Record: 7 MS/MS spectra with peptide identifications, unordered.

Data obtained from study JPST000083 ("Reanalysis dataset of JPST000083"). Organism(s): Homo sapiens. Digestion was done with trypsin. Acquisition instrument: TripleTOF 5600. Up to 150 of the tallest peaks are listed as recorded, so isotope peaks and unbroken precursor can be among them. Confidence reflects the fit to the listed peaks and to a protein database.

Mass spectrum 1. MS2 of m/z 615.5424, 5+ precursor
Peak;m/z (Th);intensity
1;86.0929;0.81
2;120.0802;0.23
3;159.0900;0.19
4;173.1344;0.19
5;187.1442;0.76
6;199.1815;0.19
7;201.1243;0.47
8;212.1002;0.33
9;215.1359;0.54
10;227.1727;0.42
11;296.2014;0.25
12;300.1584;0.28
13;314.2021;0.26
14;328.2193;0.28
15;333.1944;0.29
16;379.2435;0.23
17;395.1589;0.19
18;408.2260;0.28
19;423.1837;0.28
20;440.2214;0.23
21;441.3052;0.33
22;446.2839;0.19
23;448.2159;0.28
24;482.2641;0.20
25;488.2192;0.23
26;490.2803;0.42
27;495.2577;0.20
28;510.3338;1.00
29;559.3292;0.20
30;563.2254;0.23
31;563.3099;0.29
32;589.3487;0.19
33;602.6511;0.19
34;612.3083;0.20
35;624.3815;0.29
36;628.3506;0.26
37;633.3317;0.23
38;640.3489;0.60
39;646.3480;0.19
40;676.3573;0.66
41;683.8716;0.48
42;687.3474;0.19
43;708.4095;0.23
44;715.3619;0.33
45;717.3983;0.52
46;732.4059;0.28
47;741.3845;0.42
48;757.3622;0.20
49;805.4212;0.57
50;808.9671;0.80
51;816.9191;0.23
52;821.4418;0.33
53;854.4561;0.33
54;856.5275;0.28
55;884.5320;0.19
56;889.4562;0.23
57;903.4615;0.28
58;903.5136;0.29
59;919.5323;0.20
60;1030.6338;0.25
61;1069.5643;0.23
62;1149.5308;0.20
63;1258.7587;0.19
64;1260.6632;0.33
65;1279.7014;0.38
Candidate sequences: {"TILLSIQSLLGEPNIDSPLNTHAAELWK": "probable, 90%"}
Calculated mass: 3072.6496 Da
Precursor mass error: +8.5 ppm
Matched intensity: 38%
Peak identities:
333.1944	y2
446.2839	y3
646.3480	y5
717.3983	y6
854.4561	y7
1069.5643	y9
1279.7014	y11
640.3489	y11++
683.8716	y12++
741.3845	y13++
903.4615	y16++
602.6511	y16+++
215.1359	b2
328.2193	b3
441.3052	b4
856.5275	b8
628.3506	y5-H2O
510.3338	b5-H2O
187.1442	a2
300.1584	LGE internal
159.0900	imm. W

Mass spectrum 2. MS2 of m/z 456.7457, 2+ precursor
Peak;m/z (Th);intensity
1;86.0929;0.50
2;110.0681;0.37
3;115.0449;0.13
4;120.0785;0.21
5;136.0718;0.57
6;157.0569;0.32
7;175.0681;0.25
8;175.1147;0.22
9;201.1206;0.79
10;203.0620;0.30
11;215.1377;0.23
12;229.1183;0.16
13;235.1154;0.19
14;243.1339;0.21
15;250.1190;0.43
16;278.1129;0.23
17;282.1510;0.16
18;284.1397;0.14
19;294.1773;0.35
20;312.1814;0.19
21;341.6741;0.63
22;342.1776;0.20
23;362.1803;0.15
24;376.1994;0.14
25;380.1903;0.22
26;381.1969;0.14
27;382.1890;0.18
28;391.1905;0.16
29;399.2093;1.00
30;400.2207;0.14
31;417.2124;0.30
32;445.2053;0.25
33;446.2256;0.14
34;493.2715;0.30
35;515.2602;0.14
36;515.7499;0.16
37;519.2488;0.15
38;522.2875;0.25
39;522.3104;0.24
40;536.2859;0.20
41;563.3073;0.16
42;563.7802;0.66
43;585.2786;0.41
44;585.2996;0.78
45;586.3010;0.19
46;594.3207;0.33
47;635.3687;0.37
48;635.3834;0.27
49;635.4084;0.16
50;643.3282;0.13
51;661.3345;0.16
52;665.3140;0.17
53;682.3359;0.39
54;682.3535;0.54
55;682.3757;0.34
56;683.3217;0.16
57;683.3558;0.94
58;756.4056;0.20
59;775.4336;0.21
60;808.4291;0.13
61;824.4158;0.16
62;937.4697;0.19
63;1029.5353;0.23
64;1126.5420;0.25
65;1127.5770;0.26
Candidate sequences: {"NYLIDFK": "probable, 85%"}
Calculated mass: 911.4753 Da
Precursor mass error: +1.7 ppm
Matched intensity: 16%
Peak identities:
294.1773	y2
522.2875	y4
635.3834	y5
278.1129	b2
391.1905	b3
250.1190	a2
86.0929	imm. L/I
120.0785	imm. F
136.0718	imm. Y

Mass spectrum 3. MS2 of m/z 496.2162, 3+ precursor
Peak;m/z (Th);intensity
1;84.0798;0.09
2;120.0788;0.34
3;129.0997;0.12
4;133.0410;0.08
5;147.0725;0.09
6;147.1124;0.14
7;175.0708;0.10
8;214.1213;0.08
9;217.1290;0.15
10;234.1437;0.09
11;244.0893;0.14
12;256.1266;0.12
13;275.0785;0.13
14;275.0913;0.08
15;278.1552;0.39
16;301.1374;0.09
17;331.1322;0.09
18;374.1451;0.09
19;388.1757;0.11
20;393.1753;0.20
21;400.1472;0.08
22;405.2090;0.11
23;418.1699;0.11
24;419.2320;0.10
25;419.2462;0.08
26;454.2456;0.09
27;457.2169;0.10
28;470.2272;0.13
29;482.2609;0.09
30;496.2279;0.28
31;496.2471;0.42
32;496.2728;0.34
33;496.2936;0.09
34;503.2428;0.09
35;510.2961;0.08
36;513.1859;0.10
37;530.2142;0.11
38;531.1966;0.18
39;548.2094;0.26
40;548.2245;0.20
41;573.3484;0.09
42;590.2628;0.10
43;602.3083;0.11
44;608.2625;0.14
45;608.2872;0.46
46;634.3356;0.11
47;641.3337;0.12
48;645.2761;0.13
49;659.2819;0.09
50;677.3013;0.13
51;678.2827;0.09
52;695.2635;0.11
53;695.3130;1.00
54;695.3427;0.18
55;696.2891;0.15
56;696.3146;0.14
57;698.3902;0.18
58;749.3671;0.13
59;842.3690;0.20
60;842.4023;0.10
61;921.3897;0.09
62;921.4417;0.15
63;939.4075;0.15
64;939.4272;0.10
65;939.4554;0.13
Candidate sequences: {"SSVNC[+57.0215]PFSSQDMK": "secure, 99%"}
Calculated mass: 1485.6228 Da
Precursor mass error: +2.7 ppm
Matched intensity: 42%
Peak identities:
147.1124	y1
278.1552	y2
393.1753	y3
608.2625	y5
695.3130	y6
842.3690	y7
939.4272	y8
175.0708	b2
388.1757	b4
548.2094	b5
645.2761	b6
590.2628	y5-H2O
677.3013	y6-H2O
678.2827	y6-NH3
256.1266	b3-H2O
531.1966	b5-NH3
275.0785	NC[+57.0215] internal
374.1451	VNC[+57.0215] internal
84.0798	imm. K-NH3
120.0788	imm. F
133.0410	imm. C(cam)
696.3146	y6 isotope

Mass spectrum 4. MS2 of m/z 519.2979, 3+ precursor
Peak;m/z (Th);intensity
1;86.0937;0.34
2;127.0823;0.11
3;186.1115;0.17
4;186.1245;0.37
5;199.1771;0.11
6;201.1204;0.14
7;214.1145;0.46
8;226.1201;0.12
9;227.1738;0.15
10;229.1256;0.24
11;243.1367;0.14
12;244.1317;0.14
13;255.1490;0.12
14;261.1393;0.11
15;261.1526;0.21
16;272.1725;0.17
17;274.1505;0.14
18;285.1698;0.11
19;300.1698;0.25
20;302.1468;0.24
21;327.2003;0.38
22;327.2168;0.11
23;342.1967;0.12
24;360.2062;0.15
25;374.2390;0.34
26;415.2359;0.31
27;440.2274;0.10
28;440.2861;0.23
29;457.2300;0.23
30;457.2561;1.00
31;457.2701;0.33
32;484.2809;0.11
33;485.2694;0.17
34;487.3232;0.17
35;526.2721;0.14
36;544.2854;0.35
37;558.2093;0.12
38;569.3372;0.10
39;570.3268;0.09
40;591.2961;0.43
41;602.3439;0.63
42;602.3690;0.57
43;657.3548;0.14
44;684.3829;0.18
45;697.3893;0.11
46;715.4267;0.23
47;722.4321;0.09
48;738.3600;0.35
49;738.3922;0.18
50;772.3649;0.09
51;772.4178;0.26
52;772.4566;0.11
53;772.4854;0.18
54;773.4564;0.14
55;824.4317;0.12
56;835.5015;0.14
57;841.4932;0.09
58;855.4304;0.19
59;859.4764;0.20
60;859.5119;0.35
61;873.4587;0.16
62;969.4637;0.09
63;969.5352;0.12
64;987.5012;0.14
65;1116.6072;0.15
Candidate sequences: {"NVLLEQSGIDILNK": "secure, 99%"}
Calculated mass: 1554.8617 Da
Precursor mass error: +6.5 ppm
Matched intensity: 33%
Peak identities:
261.1526	y2
374.2390	y3
487.3232	y4
602.3439	y5
715.4267	y6
772.4566	y7
859.4764	y8
1116.6072	y10
214.1145	b2
327.2003	b3
440.2861	b4
569.3372	b5
697.3893	b6
244.1317	y2-NH3
841.4932	y8-H2O
969.5352	y9-H2O
485.2694	y9-H2O++
186.1245	a2
86.0937	imm. L/I

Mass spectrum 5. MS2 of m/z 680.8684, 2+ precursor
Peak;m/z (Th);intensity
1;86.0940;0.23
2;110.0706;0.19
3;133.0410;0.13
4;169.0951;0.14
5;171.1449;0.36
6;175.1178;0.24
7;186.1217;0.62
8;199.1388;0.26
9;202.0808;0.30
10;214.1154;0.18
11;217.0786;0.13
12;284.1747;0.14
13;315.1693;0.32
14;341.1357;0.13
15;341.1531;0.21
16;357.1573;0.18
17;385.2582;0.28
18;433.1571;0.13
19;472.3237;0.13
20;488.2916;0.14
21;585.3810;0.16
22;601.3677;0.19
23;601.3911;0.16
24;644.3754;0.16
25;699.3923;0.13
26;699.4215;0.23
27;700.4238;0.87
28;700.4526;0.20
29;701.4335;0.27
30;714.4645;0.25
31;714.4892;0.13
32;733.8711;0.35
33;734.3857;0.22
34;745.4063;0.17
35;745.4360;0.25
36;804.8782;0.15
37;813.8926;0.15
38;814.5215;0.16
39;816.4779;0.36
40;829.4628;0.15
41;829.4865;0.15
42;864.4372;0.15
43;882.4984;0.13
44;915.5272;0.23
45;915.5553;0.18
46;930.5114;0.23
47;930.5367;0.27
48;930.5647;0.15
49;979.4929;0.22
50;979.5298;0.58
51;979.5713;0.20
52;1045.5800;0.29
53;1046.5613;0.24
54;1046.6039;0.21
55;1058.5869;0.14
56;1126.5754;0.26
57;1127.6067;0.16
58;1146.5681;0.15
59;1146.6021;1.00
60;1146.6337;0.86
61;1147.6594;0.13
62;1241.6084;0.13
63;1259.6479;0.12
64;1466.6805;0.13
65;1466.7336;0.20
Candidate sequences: {"SNLMVATGDLAIR": "probable, 90%"}
Calculated mass: 1359.7180 Da
Precursor mass error: +3.1 ppm
Matched intensity: 13%
Peak identities:
175.1178	y1
472.3237	y4
644.3754	y6
745.4063	y7
915.5272	y9
1046.5613	y10
202.0808	b2
315.1693	b3
86.0940	imm. L/I

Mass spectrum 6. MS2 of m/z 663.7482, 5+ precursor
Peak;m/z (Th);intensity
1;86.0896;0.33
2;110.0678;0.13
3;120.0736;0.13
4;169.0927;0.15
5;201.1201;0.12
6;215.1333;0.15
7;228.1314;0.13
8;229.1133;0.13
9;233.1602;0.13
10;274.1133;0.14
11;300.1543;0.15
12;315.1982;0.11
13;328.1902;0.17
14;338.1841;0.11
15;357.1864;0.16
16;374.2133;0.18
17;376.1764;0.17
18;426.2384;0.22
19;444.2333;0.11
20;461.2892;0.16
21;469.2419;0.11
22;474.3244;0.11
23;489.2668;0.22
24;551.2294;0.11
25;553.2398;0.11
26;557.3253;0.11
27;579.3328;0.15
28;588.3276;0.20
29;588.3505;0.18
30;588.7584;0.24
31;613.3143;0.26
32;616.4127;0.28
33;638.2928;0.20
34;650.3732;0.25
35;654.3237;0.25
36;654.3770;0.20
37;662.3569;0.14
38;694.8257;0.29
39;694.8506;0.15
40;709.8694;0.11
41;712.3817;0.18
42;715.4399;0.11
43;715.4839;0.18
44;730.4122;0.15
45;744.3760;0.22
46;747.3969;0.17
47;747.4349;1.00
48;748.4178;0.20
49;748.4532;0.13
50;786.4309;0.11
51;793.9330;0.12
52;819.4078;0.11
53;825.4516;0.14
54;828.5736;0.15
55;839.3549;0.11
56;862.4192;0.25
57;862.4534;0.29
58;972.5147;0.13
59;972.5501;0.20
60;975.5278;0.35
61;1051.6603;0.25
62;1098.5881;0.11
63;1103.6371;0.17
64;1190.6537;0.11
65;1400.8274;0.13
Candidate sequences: {"ELEESHDQHAVLVLQPAVEAFFLVHATER": "probable, 90%"}
Calculated mass: 3313.6731 Da
Precursor mass error: +9.5 ppm
Matched intensity: 16%
Peak identities:
613.3143	y5
712.3817	y6
972.5501	y8
1190.6537	y10
793.9330	y14++
553.2398	b9++
588.7584	b10++
638.2928	b11++
694.8257	b12++
744.3760	b13++

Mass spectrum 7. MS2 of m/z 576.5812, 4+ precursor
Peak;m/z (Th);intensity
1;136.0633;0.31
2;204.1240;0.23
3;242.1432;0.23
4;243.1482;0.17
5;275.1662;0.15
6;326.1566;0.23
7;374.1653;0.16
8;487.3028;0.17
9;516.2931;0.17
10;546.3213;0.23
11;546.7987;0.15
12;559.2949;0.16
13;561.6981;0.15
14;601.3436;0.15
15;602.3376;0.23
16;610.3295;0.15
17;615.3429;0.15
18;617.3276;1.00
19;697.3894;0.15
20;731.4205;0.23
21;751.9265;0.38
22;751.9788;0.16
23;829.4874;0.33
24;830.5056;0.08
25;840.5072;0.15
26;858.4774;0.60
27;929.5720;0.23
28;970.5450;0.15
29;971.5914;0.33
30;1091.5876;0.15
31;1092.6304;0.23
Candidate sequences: {"KYPIDLAGLLQYVANQLKAGK": "probable, 90%"}
Calculated mass: 2302.3049 Da
Precursor mass error: -4.0 ppm
Matched intensity: 39%
Peak identities:
275.1662	y3
829.4874	y8
546.3213	y10++
751.9265	y14++
601.3436	y17+++
617.3276	b5
858.4774	b8